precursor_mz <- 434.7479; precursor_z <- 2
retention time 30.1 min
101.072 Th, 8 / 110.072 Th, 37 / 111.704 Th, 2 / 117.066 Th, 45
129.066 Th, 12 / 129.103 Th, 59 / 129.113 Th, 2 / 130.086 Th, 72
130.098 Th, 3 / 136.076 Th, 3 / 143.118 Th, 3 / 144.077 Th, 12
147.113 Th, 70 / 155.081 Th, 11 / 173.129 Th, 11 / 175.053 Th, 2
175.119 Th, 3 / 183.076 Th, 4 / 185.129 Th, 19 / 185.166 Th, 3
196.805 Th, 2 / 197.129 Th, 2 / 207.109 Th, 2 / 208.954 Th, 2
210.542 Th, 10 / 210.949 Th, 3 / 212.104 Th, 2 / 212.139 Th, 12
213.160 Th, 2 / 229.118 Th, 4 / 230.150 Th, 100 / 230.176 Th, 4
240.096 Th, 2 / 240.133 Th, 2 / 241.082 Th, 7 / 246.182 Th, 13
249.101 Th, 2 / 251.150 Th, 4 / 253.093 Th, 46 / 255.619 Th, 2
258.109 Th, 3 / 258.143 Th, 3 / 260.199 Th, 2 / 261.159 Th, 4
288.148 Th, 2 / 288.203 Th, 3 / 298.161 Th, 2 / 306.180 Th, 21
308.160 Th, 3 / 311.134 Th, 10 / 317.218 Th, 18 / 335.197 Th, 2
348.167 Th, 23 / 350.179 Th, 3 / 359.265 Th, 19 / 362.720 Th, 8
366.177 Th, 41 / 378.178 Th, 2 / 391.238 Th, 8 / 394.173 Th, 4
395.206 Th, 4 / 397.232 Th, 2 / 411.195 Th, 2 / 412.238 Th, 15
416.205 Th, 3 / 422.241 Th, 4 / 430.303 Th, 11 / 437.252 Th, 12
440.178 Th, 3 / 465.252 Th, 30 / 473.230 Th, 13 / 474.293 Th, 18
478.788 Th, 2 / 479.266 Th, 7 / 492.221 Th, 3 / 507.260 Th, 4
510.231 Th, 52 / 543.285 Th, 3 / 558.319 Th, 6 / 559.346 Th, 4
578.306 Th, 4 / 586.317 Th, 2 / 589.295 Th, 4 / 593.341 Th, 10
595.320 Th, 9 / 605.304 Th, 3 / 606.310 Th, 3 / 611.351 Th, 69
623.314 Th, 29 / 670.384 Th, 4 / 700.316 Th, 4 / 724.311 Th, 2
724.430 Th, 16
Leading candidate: [+57.0215]-SLHDLVK, probability 0.85
Mods: carbamidomethylation on the N-terminus
Theoretical neutral mass: 867.4814 Da
Error: -0.2 ppm
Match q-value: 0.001
Protein: Stage IV sporulation protein A (spoIVA, Q182W3)
Protein's organism: Clostridioides difficile
Measured neutral mass: 867.481 Da
Order taken from the database: none
Identified fragments: 147.113 = y1 +K | 246.182 = y2 +V | 359.265 = y3 +L | 474.293 = y4 +D | 611.351 = y5 +H | 306.180 = y5^2+ | 724.430 = y6 +L | 362.720 = y6^2+ | 258.143 = b2 +[+57.0215]-SL | 395.206 = b3 +H | 510.231 = b4 +D | 255.619 = b4^2+ | 623.314 = b5 +L | 129.103 = y1-18 | 130.086 = y1-17 | 593.341 = y5-18 | 240.133 = b2-18 | 492.221 = b4-18 | 605.304 = b5-18 | 117.066 = a1 | 230.150 = a2 | 595.320 = a5 | 185.166 = internal LV-28 | 213.160 = internal LV | 229.118 = internal DL | 251.150 = internal LH | 253.093 = internal HD | 366.177 = internal LHD | 110.072 = imm(H)

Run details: The material is from Clostridioides difficile 630. Sample details: strain: 630; material: spores; extract: total spore proteins, urea 8 M. Peptides were produced with trypsin as the protease. Mass spectrometer: Q Exactive HF. Fragmentation method: HCD.